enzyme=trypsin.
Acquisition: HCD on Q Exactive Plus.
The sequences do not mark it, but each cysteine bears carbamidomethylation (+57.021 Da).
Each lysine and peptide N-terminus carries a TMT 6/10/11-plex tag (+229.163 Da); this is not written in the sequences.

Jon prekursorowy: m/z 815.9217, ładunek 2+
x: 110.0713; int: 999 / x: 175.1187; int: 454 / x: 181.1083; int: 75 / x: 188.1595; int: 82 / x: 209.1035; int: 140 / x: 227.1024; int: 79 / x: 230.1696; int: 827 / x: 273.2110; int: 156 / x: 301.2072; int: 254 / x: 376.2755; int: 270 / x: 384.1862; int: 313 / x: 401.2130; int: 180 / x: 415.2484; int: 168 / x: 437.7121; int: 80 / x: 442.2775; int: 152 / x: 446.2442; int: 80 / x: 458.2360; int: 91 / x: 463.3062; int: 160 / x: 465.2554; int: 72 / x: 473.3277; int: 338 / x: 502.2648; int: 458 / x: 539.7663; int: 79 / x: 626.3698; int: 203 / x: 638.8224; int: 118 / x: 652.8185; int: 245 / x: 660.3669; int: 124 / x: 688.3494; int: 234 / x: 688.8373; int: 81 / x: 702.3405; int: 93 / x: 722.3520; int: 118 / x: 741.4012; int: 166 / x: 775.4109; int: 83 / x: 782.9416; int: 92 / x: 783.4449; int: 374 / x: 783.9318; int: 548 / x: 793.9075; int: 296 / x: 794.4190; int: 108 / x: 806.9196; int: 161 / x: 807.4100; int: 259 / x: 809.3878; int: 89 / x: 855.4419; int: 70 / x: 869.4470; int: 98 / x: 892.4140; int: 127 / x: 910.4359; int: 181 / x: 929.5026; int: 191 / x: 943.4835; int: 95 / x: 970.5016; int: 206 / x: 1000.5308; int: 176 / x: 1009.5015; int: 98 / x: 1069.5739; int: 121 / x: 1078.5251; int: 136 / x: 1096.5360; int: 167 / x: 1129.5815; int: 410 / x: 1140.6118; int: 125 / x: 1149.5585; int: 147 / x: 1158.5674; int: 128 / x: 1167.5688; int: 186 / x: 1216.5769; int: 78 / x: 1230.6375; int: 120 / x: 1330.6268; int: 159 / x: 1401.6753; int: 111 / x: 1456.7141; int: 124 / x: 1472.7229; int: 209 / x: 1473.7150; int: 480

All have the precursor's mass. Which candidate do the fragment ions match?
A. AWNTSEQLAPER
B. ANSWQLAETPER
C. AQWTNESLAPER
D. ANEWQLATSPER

The answer is B. Tally of matched b and y ions: 6 for A, 14 for B, 7 for C and 8 for D.

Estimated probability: 99%
Labelled peaks: y1 (175.1187); cleaved tag (230.1696); a1 (273.2110); b1 (301.2072); y3-NH3 (384.1862); y3 (401.2130); b2 (415.2484); y4 (502.2648); y6 (702.3405); parent-H2O^2 (806.9196); parent-NH3^2 (807.4100); b6 (929.5026); y8 (943.4835); b7 (1000.5308); b8 (1129.5815); y10 (1216.5769); b9 (1230.6375); y11 (1330.6268); b11 (1456.7141)